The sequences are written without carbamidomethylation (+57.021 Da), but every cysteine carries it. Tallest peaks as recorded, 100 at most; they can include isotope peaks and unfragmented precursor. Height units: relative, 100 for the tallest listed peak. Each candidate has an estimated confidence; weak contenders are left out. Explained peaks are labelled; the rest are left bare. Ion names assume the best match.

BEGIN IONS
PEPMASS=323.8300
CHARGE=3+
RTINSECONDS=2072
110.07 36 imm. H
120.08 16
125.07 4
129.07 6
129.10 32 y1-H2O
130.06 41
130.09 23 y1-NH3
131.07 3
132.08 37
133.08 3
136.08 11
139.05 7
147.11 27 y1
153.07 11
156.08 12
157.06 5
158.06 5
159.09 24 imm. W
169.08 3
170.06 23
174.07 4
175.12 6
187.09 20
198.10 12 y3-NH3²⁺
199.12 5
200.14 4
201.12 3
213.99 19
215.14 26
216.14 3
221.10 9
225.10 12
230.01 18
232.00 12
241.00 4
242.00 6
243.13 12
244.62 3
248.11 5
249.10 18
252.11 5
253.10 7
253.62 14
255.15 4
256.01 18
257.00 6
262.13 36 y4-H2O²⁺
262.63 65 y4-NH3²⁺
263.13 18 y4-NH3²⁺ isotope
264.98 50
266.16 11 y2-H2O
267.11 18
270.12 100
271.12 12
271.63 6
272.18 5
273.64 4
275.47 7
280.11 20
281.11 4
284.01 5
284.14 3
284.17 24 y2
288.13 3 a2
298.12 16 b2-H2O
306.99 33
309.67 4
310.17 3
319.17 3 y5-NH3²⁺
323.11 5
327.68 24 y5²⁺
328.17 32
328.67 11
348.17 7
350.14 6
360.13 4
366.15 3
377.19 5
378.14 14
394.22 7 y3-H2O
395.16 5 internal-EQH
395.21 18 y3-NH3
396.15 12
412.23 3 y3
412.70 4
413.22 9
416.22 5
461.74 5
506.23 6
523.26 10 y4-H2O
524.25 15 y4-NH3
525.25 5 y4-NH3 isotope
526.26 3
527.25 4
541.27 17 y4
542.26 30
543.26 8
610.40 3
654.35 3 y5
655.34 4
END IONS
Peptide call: EWLEQHK (confident)
Calculated mass: 968.4716 Da; Neutral mass: 968.468 Da; Order taken from the database: E1-W2

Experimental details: Material from Homo sapiens was analysed. Proteolysis was carried out with trypsin. The fragmentation method was HCD.